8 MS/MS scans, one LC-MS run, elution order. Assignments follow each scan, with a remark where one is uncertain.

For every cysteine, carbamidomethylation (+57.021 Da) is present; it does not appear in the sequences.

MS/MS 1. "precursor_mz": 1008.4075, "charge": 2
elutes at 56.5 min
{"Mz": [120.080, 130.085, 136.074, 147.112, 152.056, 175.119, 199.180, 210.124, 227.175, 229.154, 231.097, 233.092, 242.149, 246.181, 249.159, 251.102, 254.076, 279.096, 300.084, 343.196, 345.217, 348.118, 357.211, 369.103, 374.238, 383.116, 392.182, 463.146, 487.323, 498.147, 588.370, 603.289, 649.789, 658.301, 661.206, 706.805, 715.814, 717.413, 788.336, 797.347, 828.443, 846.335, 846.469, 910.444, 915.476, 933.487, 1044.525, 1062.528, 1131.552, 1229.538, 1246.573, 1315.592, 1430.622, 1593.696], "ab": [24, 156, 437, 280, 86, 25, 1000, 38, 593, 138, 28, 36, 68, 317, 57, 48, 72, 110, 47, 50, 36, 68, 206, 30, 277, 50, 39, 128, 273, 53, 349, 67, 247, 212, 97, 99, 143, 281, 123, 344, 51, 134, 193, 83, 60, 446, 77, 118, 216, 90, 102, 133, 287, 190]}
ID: IIY(+79.97)DSDS(+79.97)ESEETLQVK
Estimated confidence: 0.50
Not ruled out: IIYDS(+79.97)DS(+79.97)ESEETLQVK (confidence 0.45)
These differ only in where the modification sits.
Protein: Replication factor C subunit 1 (RFC1, P35251) | Organism: Homo sapiens
What each peak is (first sequence): 199.180 -> a2 | 227.175 -> b2 | 933.487 -> y8 | 136.074 -> imm Y | 588.370 -> y5 | 246.181 -> y2 | 717.413 -> y6 | 147.112 -> y1 | 374.238 -> y3 | 487.323 -> y4 | 1131.552 -> y10-H3PO4 | 357.211 -> y3-NH3 | 130.085 -> y1-NH3 | 229.154 -> y2-NH3 | 846.335 -> y14-H3PO4 2+ | 1062.528 -> y9 | 1246.573 -> y11-H3PO4 | 1044.525 -> y9-H2O | 242.149 -> internal LQ | 915.476 -> y8-H2O | 828.443 -> y7-H2O | 343.196 -> internal TLQ | 231.097 -> internal ET

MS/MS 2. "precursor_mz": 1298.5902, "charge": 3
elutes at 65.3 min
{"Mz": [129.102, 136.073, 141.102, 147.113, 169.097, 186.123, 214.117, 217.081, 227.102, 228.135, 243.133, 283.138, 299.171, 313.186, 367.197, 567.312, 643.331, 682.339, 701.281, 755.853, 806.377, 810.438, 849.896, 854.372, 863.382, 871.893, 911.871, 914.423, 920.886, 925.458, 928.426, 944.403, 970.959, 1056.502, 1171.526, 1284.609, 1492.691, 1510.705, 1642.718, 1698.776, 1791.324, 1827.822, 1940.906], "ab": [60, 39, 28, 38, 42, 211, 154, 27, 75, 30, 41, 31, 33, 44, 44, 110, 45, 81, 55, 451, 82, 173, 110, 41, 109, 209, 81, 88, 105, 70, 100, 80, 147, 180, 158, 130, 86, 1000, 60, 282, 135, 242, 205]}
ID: NVS(+79.97)TGSAENEEKSEVQAIIESTPELDMDKDLSGYK
Estimated confidence: 0.35
Not ruled out: NVSTGSAENEEKS(+79.97)EVQAIIESTPELDMDKDLSGYK (confidence 0.25); NVSTGS(+79.97)AENEEKSEVQAIIESTPELDMDKDLSGYK (confidence 0.25); NVST(+79.97)GSAENEEKSEVQAIIESTPELDMDKDLSGYK (confidence 0.10)
These differ only in where the modification sits.
Protein: C-Jun-amino-terminal kinase-interacting protein 4 (SPAG9, O60271) | Organism: Homo sapiens
What each peak is (first sequence): 1510.705 -> y13 | 755.853 -> y13 2+ | 1698.776 -> y15 | 1827.822 -> y16 | 186.123 -> a2 | 871.893 -> b17-H3PO4 2+ | 1940.906 -> y17 | 1056.502 -> y9 | 810.438 -> y7 | 1171.526 -> y10 | 214.117 -> b2 | 970.959 -> y17 2+ | 1284.609 -> y11 | 849.896 -> y15 2+ | 567.312 -> y5 | 920.886 -> b17 2+ | 928.426 -> b18-H3PO4 2+ | 914.423 -> y16 2+ | 1492.691 -> y13-H2O | 806.377 -> y14 2+ | 911.871 -> b17-H2O 2+ | 682.339 -> y6 | 227.102 -> internal PE | 925.458 -> y8 | 129.102 -> y1-H2O | 701.281 -> internal PELDMD | 367.197 -> y3 | 313.186 -> internal QAI | 243.133 -> internal IE | 136.073 -> imm Y | 147.113 -> y1 | 299.171 -> internal VQA | 283.138 -> b3-H3PO4 | 228.135 -> internal VQ | 217.081 -> internal SE

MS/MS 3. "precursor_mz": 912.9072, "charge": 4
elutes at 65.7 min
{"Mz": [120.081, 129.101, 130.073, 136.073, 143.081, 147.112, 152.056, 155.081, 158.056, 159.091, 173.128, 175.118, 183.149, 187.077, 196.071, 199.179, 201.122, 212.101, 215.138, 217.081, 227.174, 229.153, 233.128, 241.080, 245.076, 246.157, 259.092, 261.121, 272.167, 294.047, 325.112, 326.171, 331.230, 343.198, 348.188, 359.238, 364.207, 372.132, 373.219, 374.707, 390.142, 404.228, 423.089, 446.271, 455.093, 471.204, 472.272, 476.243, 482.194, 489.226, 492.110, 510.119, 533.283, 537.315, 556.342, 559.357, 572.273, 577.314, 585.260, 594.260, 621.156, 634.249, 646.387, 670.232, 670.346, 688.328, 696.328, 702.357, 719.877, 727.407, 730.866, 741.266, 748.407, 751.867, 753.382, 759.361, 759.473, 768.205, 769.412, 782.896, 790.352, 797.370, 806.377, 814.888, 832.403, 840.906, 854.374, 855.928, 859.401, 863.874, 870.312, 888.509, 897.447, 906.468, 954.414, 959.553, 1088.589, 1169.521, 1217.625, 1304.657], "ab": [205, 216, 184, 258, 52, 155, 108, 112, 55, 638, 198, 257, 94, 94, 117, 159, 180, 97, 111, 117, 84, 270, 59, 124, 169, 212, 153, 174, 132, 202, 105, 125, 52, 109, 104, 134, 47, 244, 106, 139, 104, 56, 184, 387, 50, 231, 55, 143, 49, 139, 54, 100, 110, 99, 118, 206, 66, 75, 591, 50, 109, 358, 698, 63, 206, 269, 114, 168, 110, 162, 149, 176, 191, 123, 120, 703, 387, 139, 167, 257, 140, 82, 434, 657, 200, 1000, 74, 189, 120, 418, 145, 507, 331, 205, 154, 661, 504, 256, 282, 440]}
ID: LVS(+79.97)ELSGGTGGDEEEEWLYGGPWDVHVHSDLAK
Estimated confidence: 0.60
Not ruled out: LVSELS(+79.97)GGTGGDEEEEWLYGGPWDVHVHSDLAK (confidence 0.25); LVSELSGGT(+79.97)GGDEEEEWLYGGPWDVHVHSDLAK (confidence 0.05)
These differ only in where the modification sits.
Protein: Pre-mRNA 3'-end-processing factor FIP1 (FIP1L1, Q6UN15) | Organism: Homo sapiens
What each peak is (first sequence): 840.906 -> y15 2+ | 759.361 -> y14 2+ | 159.091 -> imm W | 897.447 -> y16 2+ | 136.073 -> imm Y | 129.101 -> y1-H2O | 670.346 -> y6 | 906.468 -> y8 | 832.403 -> y15-NH3 2+ | 201.122 -> y2-NH3 | 702.357 -> y12 2+ | 769.412 -> y7 | 147.112 -> y1 | 730.866 -> y13 2+ | 533.283 -> y5 | 331.230 -> y3

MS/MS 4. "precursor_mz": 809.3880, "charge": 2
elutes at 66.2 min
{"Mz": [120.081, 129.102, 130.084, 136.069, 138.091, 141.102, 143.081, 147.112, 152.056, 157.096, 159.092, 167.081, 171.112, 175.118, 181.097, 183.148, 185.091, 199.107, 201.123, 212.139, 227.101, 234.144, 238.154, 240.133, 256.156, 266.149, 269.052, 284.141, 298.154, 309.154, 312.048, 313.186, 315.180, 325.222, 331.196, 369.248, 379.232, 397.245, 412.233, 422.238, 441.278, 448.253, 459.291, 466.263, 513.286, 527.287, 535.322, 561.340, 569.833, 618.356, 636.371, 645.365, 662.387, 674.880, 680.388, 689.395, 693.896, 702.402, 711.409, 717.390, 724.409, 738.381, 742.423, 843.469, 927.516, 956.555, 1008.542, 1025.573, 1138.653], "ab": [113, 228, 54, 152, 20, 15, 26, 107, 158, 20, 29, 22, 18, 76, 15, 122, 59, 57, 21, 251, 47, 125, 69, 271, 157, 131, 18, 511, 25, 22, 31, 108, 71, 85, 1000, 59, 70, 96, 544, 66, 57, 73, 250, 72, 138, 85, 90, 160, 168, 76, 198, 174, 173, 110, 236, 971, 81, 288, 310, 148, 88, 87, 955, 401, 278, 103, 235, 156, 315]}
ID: TS(+79.97)IIS(+79.97)LTPWKPSK
Estimated confidence: 0.65
Not ruled out: T(+79.97)SIIS(+79.97)LTPWKPSK (confidence 0.35)
These differ only in where the modification sits.
Protein: Protein EVI2B (EVI2B, P34910) | Organism: Homo sapiens
What each peak is (first sequence): 331.196 -> y3 | 742.423 -> y6 | 412.233 -> internal PWK | 843.469 -> y7 | 1138.653 -> y10-H3PO4 | 459.291 -> y4 | 129.102 -> y1-H2O | 645.365 -> y5 | 569.833 -> y10-H3PO4 2+ | 1025.573 -> y9-H3PO4 | 513.286 -> y9-H3PO4 2+ | 234.144 -> y2 | 313.186 -> y3-H2O | 147.112 -> y1 | 956.555 -> y8 | 397.245 -> b4-H3PO4 | 724.409 -> y6-H2O | 422.238 -> y7 2+ | 441.278 -> y4-H2O | 130.084 -> y1-NH3 | 159.092 -> imm W | 269.052 -> b2

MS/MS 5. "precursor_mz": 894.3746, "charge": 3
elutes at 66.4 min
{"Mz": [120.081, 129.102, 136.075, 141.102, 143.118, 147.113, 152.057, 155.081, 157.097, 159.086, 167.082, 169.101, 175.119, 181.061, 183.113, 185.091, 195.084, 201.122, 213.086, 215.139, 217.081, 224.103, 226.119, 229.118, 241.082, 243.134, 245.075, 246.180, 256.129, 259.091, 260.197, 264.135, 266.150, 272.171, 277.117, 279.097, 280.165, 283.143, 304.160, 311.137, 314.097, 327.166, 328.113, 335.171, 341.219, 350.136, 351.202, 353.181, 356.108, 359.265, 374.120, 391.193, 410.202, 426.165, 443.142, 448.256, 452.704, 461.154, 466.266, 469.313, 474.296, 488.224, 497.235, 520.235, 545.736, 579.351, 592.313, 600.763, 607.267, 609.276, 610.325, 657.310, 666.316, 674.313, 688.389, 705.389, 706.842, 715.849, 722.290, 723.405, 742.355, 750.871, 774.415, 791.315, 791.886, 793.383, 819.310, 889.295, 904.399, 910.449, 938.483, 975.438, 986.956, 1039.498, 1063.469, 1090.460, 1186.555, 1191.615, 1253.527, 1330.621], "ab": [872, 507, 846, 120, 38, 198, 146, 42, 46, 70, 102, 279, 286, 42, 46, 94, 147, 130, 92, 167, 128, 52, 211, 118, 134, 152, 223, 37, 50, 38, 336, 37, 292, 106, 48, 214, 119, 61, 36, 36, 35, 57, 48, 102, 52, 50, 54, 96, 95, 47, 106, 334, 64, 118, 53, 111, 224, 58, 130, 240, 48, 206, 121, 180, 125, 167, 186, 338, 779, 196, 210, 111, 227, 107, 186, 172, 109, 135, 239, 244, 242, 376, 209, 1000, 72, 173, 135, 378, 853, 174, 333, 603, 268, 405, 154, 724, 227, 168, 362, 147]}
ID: GSPPASILSEDEFYDALS(+79.97)DSESER
Estimated confidence: 0.99
Modifications: phosphorylation on S18 | Bond coverage: 12 of 23 | Protein: Oxysterol-binding protein-related protein 1 (OSBPL1A, Q9BXW6) | Organism: Homo sapiens
What each peak is: 791.315 -> y7-H3PO4 | 120.081 -> imm F | 904.399 -> y8-H3PO4 | 136.075 -> imm Y | 607.267 -> y5 | 1090.460 -> y10-H3PO4 | 975.438 -> y9-H3PO4 | 889.295 -> y7 | 1253.527 -> y11-H3PO4 | 391.193 -> y3 | 266.150 -> internal PPA | 175.119 -> y1 | 723.405 -> b8 | 722.290 -> y6 | 452.704 -> y8-H3PO4 2+ | 245.075 -> internal ED | 279.097 -> internal YD | 610.325 -> b7 | 488.224 -> y9-H3PO4 2+ | 592.313 -> b7-H2O | 520.235 -> y4 | 705.389 -> b8-H2O | 579.351 -> internal PPASIL | 1330.621 -> b13 | 201.122 -> internal SI | 466.266 -> internal PPASI | 217.081 -> internal SE | 545.736 -> y10-H3PO4 2+ | 497.235 -> b6 | 426.165 -> internal FYD | 374.120 -> internal EDE | 167.082 -> internal SP-H2O | 353.181 -> internal SPPA | 356.108 -> internal EDE-H2O | 185.091 -> internal SP | 410.202 -> b5 | 283.143 -> internal FY-CO | 461.154 -> internal SEDE | 224.103 -> b3-H2O | 256.129 -> internal PAS | 350.136 -> internal YDA | 277.117 -> internal EF | 157.097 -> internal SP-CO | 183.113 -> internal SI-H2O | 311.137 -> internal FY | 304.160 -> y2

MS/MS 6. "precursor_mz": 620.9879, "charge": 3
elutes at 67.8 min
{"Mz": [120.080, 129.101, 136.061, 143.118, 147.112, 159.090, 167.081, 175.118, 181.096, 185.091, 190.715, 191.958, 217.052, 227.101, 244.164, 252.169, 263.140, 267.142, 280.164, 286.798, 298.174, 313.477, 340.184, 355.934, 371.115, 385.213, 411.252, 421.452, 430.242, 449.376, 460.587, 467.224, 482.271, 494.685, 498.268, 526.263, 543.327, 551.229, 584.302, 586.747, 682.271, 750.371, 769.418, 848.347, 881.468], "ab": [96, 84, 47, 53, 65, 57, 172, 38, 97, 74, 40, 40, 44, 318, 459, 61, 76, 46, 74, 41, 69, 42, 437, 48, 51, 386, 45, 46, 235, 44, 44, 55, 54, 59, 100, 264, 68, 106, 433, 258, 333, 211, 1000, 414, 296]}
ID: KSGS(+79.97)ELPSILPEIWPK
Estimated confidence: 0.45
Not ruled out: KS(+79.97)GSELPSILPEIWPK (confidence 0.45)
These differ only in where the modification sits.
Protein: Sororin (CDCA5, Q96FF9) | Organism: Homo sapiens
What each peak is (first sequence): 769.418 -> y6 | 244.164 -> y2 | 340.184 -> internal ELP | 584.302 -> b6-H3PO4 | 848.347 -> b8-H2O | 385.213 -> y6 2+ | 682.271 -> b6 | 227.101 -> internal PE | 881.468 -> b9-H3PO4 | 526.263 -> internal PEIW | 430.242 -> y3 | 167.081 -> internal PS-H2O | 129.101 -> y1-H2O | 280.164 -> internal LPS-H2O | 185.091 -> internal PS | 298.174 -> internal LPS | 543.327 -> y4 | 147.112 -> y1 | 159.090 -> imm W

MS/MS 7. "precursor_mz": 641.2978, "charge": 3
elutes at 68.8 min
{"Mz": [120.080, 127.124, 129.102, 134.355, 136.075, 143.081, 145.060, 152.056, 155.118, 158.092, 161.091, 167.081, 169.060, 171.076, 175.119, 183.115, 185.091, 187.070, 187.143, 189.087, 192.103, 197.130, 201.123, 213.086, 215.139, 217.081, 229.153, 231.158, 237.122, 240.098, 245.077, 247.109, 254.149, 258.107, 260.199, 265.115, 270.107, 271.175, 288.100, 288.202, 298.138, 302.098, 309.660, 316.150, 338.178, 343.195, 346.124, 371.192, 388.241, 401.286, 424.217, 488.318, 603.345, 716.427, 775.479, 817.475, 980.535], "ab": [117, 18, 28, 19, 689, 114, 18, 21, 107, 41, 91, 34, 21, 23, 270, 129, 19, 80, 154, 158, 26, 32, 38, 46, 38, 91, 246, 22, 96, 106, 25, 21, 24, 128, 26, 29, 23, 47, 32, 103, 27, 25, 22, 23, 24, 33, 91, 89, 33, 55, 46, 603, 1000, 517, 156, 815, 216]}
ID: TSS(+79.97)IADEGTYTLDSILR
Estimated confidence: 0.75
Not ruled out: TSSIADEGT(+79.97)YTLDSILR (confidence 0.15); TS(+79.97)SIADEGTYTLDSILR (confidence 0.05)
These differ only in where the modification sits.
Protein: Unconventional myosin-Va (MYO5A, Q9Y4I1) | Organism: Homo sapiens
What each peak is (first sequence): 603.345 -> y5 | 817.475 -> y7 | 136.075 -> imm Y | 488.318 -> y4 | 716.427 -> y6 | 175.119 -> y1 | 980.535 -> y8 | 189.087 -> b2 | 187.143 -> internal TL-CO | 258.107 -> b3-H3PO4 | 288.202 -> y2 | 217.081 -> internal DE-CO | 161.091 -> a2 | 371.192 -> b4-H3PO4 | 187.070 -> internal AD | 401.286 -> y3 | 271.175 -> y2-NH3 | 158.092 -> y1-NH3 | 201.123 -> internal SI | 215.139 -> internal TL | 197.130 -> internal TL-H2O | 298.138 -> internal LDS-H2O | 245.077 -> internal DE | 302.098 -> internal DEG | 316.150 -> internal LDS | 171.076 -> b2-H2O

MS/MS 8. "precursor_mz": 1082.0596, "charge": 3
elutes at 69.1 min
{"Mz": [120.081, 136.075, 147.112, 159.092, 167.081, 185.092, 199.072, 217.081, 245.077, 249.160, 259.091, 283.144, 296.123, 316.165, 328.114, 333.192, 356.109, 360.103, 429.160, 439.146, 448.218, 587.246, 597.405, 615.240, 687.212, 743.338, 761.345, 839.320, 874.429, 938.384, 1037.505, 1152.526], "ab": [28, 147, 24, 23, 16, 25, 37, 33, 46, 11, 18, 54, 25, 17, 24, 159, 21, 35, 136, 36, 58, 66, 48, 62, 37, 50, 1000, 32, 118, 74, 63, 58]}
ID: YFDTNS(+79.97)EVEEES(+79.97)EEDEDYIPSEDWK
Estimated confidence: 0.60
Not ruled out: YFDT(+79.97)NSEVEEES(+79.97)EEDEDYIPSEDWK (confidence 0.30)
These differ only in where the modification sits.
Protein: Mesoderm induction early response protein 1 (MIER1, Q8N108) | Organism: Homo sapiens
What each peak is (first sequence): 761.345 -> y6 | 333.192 -> y2 | 136.075 -> imm Y | 429.160 -> internal PSED | 874.429 -> y7 | 938.384 -> b8-H3PO4 | 615.240 -> internal PSEDW | 448.218 -> y3 | 1152.526 -> y9 | 283.144 -> a2 | 743.338 -> y6-H2O | 245.077 -> internal ED | 199.072 -> internal DT-H2O | 360.103 -> internal DED | 217.081 -> internal DT | 839.320 -> b7-H3PO4 | 120.081 -> imm F | 185.092 -> internal PS | 147.112 -> y1 | 159.092 -> imm W | 259.091 -> internal EE | 316.165 -> y2-NH3 | 167.081 -> internal PS-H2O

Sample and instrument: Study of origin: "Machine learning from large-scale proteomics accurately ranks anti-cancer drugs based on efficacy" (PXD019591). The sample originates from Homo sapiens. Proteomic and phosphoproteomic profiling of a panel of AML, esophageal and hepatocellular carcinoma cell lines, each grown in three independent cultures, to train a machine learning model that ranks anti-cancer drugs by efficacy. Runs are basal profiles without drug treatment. Recorded for this sample: material: cancer cell line. Enzymatic digestion was performed using trypsin. The data come from Q Exactive Plus.